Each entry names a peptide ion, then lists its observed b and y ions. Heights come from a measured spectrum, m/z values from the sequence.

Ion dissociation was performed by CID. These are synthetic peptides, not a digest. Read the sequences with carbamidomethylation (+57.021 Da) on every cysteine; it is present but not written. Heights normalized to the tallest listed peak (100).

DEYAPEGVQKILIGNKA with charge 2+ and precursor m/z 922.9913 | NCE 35
332.193 2 y3
389.214 25 y4
408.140 21 b3
479.177 13 b4
502.298 18 y5
542.348 1 y10(2+)
559.262 2 b10(2+)
570.859 6 y11(2+)
576.230 2 b5
615.382 25 y6
635.380 4 y12(2+)
672.346 2 b12(2+)
683.906 63 y13(2+)
705.273 4 b6
719.425 37 y14(2+)
728.466 13 y7
757.398 2 b14(2+)
762.294 3 b7
800.956 49 y15(2+)
814.420 8 b15(2+)
856.561 26 y8
861.362 14 b8
865.478 100 y16(2+)
878.467 19 b16(2+)
984.620 15 y9
989.421 5 b9
1083.688 6 y10
1117.516 3 b10
1140.710 29 y11
1230.600 27 b11
1269.753 5 y12
1343.684 26 b12
1366.805 69 y13
1437.842 6 y14
1456.768 41 b13
1513.790 4 b14
1600.906 1 y15
1627.833 6 b15

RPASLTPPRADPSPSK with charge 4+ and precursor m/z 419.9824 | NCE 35
147.113 1 y1
166.102 1 y3(2+)
206.619 1 b4(2+)
234.145 1 y2
254.161 4 b2
258.145 1 y5(2+)
263.161 3 b5(2+)
313.685 33 b6(2+)
315.658 1 y6(2+)
318.838 1 y9(3+)
325.198 1 b3
326.194 1 b9(3+)
331.198 3 y3
349.873 1 b10(3+)
351.177 16 y7(2+)
351.189 16 y10(3+)
362.211 1 b7(2+)
384.872 12 y11(3+)
388.216 1 b11(3+)
412.230 5 b4
429.227 1 y8(2+)
449.577 1 b13(3+)
451.577 1 y13(3+)
475.256 2 y14(3+)
477.754 6 y9(2+)
481.928 1 b14(3+)
488.788 1 b9(2+)
507.607 1 y15(3+)
510.939 1 b15(3+)
515.282 12 y5
524.307 1 b10(2+)
525.314 12 b5
526.280 100 y10(2+)
576.804 16 y11(2+)
581.820 1 b11(2+)
626.362 4 b6
630.309 1 y6
630.346 1 b12(2+)
633.346 1 y12(2+)
701.346 1 y7
712.381 1 y14(2+)
722.389 1 b14(2+)
723.415 1 b7
820.468 1 b8

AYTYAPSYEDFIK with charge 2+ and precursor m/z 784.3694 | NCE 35
235.108 1 b2
260.197 1 y2
336.155 7 b3
407.265 3 y3
451.219 1 y7(2+)
499.219 4 b4
499.745 4 y8(2+)
522.292 2 y4
535.264 3 y9(2+)
570.256 21 b5
616.795 1 y10(2+)
651.335 2 y5
667.309 17 b6
667.319 17 y11(2+)
748.851 1 y12(2+)
754.341 1 b7
814.398 1 y6
901.430 3 y7
917.404 1 b8
998.483 100 y8
1046.447 1 b9
1069.520 29 y9
1161.474 1 b10
1232.583 10 y10
1308.542 1 b11
1333.631 6 y11
1421.626 2 b12

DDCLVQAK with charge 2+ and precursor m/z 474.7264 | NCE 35
147.113 6 y1
218.150 20 y2
223.142 1 y4(2+)
231.061 22 b2
279.684 1 y5(2+)
346.208 75 y3
359.699 53 y6(2+)
391.092 47 b3
417.213 26 y7(2+)
445.277 100 y4
504.176 34 b4
558.361 75 y5
603.244 59 b5
718.392 66 y6
731.303 15 b6
802.340 18 b7
833.419 1 y7

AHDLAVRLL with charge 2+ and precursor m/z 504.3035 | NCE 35
209.103 36 b2
219.111 1 b4(2+)
245.186 16 y2
250.681 1 y4(2+)
286.200 1 y5(2+)
304.164 5 b6(2+)
324.130 18 b3
382.214 59 b7(2+)
400.255 5 y7(2+)
401.287 15 y3
437.214 14 b4
438.756 100 b8(2+)
468.785 35 y8(2+)
500.355 3 y4
508.251 1 b5
571.393 28 y5
607.320 14 b6
684.477 28 y6
763.421 36 b7
799.504 74 y7
876.505 12 b8
936.562 1 y8

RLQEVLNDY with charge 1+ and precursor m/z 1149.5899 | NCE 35
398.251 1 b3
411.151 1 y3
524.235 1 y4
527.294 5 b4
623.304 1 y5
626.362 1 b5
739.446 2 b6
752.346 1 y6
853.489 5 b7
880.405 1 y7
968.516 100 b8
993.489 1 y8

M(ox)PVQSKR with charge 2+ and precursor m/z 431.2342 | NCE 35
175.119 47 y1
245.095 26 b2
259.656 1 y4(2+)
303.214 11 y2
309.190 79 y5(2+)
344.164 43 b3
344.178 43 b6(2+)
357.716 51 y6(2+)
390.246 96 y3
472.222 13 b4
518.305 100 y4
559.254 6 b5
617.373 63 y5
687.349 27 b6
714.426 40 y6

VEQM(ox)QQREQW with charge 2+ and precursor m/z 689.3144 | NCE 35
205.097 2 y1
229.118 3 b2
333.156 5 y2
357.177 4 b3
437.712 1 y6(2+)
458.719 3 b7(2+)
462.198 2 y3
504.212 5 b4
511.230 1 y7(2+)
523.240 11 b8(2+)
575.259 22 y8(2+)
587.269 100 b9(2+)
618.299 23 y4
632.271 6 b5
639.780 4 y9(2+)
746.358 10 y5
760.329 10 b6
874.417 8 y6
916.431 16 b7
1021.452 7 y7
1045.473 19 b8
1149.511 2 y8
1173.532 7 b9
1278.553 1 y9

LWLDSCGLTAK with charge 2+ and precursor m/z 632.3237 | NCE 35
218.150 1 y2
245.155 1 y5(2+)
300.171 38 b2
319.198 5 y3
325.171 1 y6(2+)
413.255 8 b3
426.200 1 y8(2+)
432.282 2 y4
482.742 3 y9(2+)
489.303 7 y5
528.282 9 b4
575.782 12 y10(2+)
615.314 9 b5
649.334 7 y6
736.366 16 y7
775.344 3 b6
832.366 2 b7
851.393 41 y8
945.450 7 b8
964.477 100 y9
1046.498 2 b9
1117.535 4 b10
1150.556 1 y10

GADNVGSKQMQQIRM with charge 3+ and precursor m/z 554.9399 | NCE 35
210.125 1 y3(2+)
244.093 1 b3
274.155 1 y4(2+)
306.159 6 y2
338.184 2 y5(2+)
358.136 2 b4
365.180 1 b8(2+)
419.243 5 y3
429.209 4 b9(2+)
457.204 28 b5
467.733 2 y7(2+)
494.729 7 b10(2+)
514.226 4 b6
547.302 7 y4
575.297 9 y9(2+)
601.258 2 b7
603.808 100 y10(2+)
622.788 6 b12(2+)
653.342 10 y11(2+)
675.361 10 y5
679.330 8 b13(2+)
710.363 14 y12(2+)
729.353 2 b8
757.381 15 b14(2+)
767.877 29 y13(2+)
803.395 1 y14(2+)
806.401 3 y6
857.411 2 b9
934.460 1 y7
988.452 1 b10
1116.510 1 b11
1419.719 1 y12

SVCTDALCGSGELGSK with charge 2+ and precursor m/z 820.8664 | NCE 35
234.145 1 y2
291.166 10 y3
347.138 5 b3
404.250 13 y4
448.186 4 b4
504.245 1 y10(2+)
533.293 5 y5
563.213 7 b5
590.314 24 y6
597.277 1 y12(2+)
634.250 6 b6
647.801 1 y13(2+)
677.346 14 y7
727.816 93 y14(2+)
734.368 65 y8
747.334 15 b7
777.350 2 y15(2+)
894.399 100 y9
907.365 19 b8
964.386 5 b9
1007.483 47 y10
1051.418 10 b10
1078.520 30 y11
1108.440 3 b11
1193.547 19 y12
1237.482 11 b12
1294.594 20 y13
1350.566 15 b13
1407.588 4 b14
1454.625 6 y14
1494.620 4 b15

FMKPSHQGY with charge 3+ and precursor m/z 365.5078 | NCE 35
182.081 51 y1
204.109 3 b3(2+)
239.103 25 y2
279.116 13 b2
296.130 1 y5(2+)
296.152 1 b5(2+)
344.656 30 y6(2+)
364.681 1 b6(2+)
407.211 1 b3
408.704 64 y7(2+)
428.710 11 b7(2+)
474.224 100 y8(2+)
504.220 1 y4
504.264 1 b4
591.252 1 y5
591.296 1 b5
688.305 17 y6
728.355 2 b6
816.400 1 y7